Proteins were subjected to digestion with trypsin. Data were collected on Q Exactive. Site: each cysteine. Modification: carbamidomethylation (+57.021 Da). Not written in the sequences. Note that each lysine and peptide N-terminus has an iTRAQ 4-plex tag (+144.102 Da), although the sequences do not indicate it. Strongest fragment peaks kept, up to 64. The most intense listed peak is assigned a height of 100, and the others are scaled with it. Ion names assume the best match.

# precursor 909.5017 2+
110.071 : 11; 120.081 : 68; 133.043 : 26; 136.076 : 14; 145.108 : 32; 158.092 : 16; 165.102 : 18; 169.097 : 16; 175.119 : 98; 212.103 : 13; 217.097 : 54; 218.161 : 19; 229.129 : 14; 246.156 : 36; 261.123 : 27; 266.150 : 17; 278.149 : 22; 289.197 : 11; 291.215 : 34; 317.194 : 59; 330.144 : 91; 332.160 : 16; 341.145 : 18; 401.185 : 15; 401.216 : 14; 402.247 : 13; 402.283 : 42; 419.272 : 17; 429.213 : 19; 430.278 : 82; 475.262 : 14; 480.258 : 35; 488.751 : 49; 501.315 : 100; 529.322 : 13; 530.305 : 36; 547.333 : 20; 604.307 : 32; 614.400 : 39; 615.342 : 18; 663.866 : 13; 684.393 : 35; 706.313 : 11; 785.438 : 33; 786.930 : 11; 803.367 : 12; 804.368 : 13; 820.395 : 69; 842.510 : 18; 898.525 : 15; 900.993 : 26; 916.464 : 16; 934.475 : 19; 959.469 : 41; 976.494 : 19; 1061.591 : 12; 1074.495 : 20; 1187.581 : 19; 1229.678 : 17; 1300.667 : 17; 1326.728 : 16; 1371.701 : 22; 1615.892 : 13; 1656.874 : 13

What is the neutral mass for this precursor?
Multiplying (m/z − 1.00728) by 2 gives a neutral mass of 1816.989 Da.

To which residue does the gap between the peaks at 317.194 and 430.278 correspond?
Spacing 113.084 -> leucine or isoleucine (L/I), residue mass 113.084.

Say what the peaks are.
175.119: y1; 480.258: y4; 820.395: y7; 976.494: y8; 488.751: y8(2+); 246.156: b1; 317.194: b2; 430.278: b3; 501.315: b4; 614.400: b5; 842.510: b7; 786.930: b13(2+); 158.092: y1-NH3; 229.129: y2-NH3; 706.313: y6-NH3; 803.367: y7-NH3; 959.469: y8-NH3; 1074.495: y9-NH3; 1187.581: y10-NH3; 1300.667: y11-NH3; 1371.701: y12-NH3; 218.161: a1; 289.197: a2; 402.283: a3; 900.993: p-NH3(2+); 212.103: internal PN; 341.145: internal PNE; 136.076: immonium Y; 145.108: whole tag

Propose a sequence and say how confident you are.
TALALLDRPNEYAAR
Reliability: 0.99

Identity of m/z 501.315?
That's b4 at m/z 501.315, in other words the first 4 residues (TALA), charge 1+.

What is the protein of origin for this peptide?
Annexin A13 (Anxa13, Q99JG3), residues 80 to 94.

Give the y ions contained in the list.
y1, y4, y7 and y8.

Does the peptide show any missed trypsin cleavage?
None.